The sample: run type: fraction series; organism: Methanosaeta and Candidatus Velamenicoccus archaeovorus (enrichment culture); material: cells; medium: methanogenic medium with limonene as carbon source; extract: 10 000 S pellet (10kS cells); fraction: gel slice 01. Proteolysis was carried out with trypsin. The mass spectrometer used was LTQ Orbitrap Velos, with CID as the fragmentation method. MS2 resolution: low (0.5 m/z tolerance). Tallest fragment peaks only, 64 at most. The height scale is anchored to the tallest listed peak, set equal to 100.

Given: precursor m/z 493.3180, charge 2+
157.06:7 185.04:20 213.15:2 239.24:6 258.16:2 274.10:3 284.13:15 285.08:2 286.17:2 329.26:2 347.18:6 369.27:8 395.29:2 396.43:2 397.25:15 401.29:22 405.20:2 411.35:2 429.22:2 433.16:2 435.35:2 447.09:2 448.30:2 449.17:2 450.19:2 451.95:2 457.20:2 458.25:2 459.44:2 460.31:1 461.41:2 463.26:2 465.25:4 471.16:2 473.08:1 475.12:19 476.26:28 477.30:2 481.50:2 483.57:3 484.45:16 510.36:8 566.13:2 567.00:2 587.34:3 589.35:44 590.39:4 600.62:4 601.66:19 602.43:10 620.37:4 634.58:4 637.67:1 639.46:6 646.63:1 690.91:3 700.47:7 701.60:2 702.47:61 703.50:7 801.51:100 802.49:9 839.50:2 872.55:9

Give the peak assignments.
157.06 is a2 | 185.04 is b2 | 284.13 is b3 | 347.18 is y3 | 369.27 is a4 | 397.25 is b4 | 401.29 is y7^2+ | 476.26 is y4 | 477.30 is y4 M+1 | 484.45 is precursor-H2O^2+ | 510.36 is b5 | 589.35 is y5 | 590.39 is y5 M+1 | 639.46 is b6 | 702.47 is y6 | 703.50 is y6 M+1 | 801.51 is y7 | 802.49 is y7 M+1 | 839.50 is b8 | 872.55 is y8

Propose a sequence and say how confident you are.
LAVILESLK
Reliability: very strong

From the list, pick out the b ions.
b2, b3, b4, b5, b6 and b8.

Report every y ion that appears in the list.
y3, y4, y5, y6, y7 and y8.